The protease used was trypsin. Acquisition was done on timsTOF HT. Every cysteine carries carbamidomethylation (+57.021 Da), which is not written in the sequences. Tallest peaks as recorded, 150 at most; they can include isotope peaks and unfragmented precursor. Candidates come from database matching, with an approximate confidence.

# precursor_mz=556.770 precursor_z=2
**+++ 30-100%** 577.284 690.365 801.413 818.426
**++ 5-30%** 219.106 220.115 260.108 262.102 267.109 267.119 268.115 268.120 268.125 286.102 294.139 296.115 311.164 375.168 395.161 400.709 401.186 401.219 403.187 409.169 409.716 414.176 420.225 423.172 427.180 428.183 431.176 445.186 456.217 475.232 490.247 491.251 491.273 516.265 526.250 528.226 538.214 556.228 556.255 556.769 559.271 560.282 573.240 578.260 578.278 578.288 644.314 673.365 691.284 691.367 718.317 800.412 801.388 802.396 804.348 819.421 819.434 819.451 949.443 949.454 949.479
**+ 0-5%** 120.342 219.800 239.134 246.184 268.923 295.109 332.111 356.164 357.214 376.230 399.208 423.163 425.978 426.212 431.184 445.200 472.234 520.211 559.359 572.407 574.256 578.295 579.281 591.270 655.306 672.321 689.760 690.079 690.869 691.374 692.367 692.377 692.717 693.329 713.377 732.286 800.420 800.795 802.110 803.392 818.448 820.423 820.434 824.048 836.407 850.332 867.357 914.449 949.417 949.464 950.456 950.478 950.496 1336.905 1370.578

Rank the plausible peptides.
YMQISDEVK, probability 0.99

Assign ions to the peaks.
246.18 is y2+, 260.11 is int(MQ), 267.12 is a2+, 268.12 is a2+ iso1, 295.11 is b2+, 332.11 is int(SDE), 357.21 is y3-H2O+, 400.71 is y7-H2O++, 409.72 is y7++, 423.17 is b3+, 431.18 is int(SDEV), 472.23 is y4-H2O+, 475.23 is y8++, 490.25 is y4+, 491.25 is y4+ iso1, 556.77 is precursor++, 559.27 is y5-H2O+, 577.28 is y5+, 578.29 is y5+ iso1, 690.37 is y6+, 691.37 is y6+ iso1, 692.37 is y6+ iso2, 800.41 is y7-H2O+, 801.39 is y7-NH3+, 802.40 is y7-NH3+ iso1, 818.43 is y7+, 819.43 is y7+ iso1, 820.43 is y7+ iso2, 850.33 is b7-NH3+, 867.36 is b7+, 949.46 is y8+

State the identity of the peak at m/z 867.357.
The peak at m/z 867.357 is assigned to b7+, which represents the first 7 residues (YMQISDE), charge 1+.

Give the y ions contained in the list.
y2, y4, y5, y6, y7 and y8.

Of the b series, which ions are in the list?
b2, b3 and b7.

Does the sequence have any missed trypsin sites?
No.